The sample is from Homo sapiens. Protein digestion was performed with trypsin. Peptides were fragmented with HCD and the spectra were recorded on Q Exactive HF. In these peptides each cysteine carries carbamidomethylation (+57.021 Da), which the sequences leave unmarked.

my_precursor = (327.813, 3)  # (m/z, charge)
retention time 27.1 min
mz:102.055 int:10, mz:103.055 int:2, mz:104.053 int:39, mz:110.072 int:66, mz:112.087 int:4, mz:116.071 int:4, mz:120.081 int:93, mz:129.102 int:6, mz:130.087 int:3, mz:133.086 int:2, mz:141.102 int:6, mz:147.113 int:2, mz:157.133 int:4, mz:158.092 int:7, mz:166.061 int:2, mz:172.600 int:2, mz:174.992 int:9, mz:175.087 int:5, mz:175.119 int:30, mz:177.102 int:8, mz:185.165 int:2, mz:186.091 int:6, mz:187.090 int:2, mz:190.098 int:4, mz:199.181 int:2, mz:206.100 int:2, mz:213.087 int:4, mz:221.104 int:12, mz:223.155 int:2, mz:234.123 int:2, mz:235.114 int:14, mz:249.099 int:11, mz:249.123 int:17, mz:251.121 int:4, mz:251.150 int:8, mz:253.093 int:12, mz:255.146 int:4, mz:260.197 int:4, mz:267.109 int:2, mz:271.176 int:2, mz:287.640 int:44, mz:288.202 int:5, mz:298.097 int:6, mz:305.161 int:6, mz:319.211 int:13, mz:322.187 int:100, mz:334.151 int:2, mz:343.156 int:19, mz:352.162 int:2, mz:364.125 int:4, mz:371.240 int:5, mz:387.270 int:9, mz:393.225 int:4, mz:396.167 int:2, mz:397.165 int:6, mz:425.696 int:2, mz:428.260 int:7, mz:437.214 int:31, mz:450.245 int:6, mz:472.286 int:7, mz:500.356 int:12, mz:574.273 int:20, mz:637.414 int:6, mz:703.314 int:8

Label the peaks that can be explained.
175.119 (y1), 322.187 (y2), 437.214 (y3), 574.273 (y4), 287.640 (y4++), 703.314 (y5), 352.162 (y5++), 425.696 (y6++), 158.092 (y1-NH3), 305.161 (y2-NH3), 343.156 (y5-H2O++), 251.121 (a2), 249.099 (internal EH-H2O), 253.093 (internal HD), 267.109 (internal EH), 102.055 (immonium E), 104.053 (immonium M), 110.072 (immonium H), 112.087 (immonium R-NH3), 120.081 (immonium F)

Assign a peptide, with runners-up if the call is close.
MFEHDFR
Match confidence: 99%

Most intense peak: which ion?
The peak at m/z 322.187 comes from y2, that is, the last 2 residues (FR), charge 1+.

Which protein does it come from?
Versican core protein (VCAN, P13611), residues 3232 to 3238.